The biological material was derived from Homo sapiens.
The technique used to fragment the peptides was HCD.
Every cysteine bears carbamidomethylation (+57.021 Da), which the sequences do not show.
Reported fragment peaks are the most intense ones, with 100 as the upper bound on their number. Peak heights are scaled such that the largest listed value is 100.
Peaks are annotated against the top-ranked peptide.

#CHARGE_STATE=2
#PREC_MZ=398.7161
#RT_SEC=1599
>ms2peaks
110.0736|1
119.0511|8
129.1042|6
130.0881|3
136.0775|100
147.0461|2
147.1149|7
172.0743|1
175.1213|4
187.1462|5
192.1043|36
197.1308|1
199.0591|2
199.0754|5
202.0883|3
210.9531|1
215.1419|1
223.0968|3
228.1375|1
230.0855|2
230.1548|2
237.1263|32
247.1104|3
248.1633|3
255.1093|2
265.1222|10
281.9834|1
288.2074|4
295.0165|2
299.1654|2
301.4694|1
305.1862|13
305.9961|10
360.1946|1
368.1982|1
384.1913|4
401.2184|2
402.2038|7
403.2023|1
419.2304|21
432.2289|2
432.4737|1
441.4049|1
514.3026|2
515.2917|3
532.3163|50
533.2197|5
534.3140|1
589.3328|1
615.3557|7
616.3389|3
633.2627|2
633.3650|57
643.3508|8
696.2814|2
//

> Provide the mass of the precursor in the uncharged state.
Mass (neutral) 795.418 Da, computed as (m/z − 1.00728) × 2.

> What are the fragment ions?
147.1149,y1+
248.1633,y2+
305.1862,y3+
419.2304,y4+
532.3163,y5+
633.3650,y6+
265.1222,b2+
129.1042,y1-H2O+
130.0881,y1-NH3+
230.1548,y2-H2O+
401.2184,y4-H2O+
402.2038,y4-NH3+
514.3026,y5-H2O+
515.2917,y5-NH3+
615.3557,y6-H2O+
616.3389,y6-NH3+
247.1104,b2-H2O+
360.1946,b3-H2O+
237.1263,a2+
172.0743,NG internal
187.1462,TL-CO internal
197.1308,TL-H2O internal
215.1419,TL internal
228.1375,LN internal
136.0775,imm Y

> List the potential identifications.
YTLNGTK (almost certain)

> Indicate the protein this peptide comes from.
Glutaryl-CoA dehydrogenase, mitochondrial (GCDH, Q92947), residues 204 to 210.

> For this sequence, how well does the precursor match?
The error is +6.2 ppm, given a calculated m/z of 398.7136.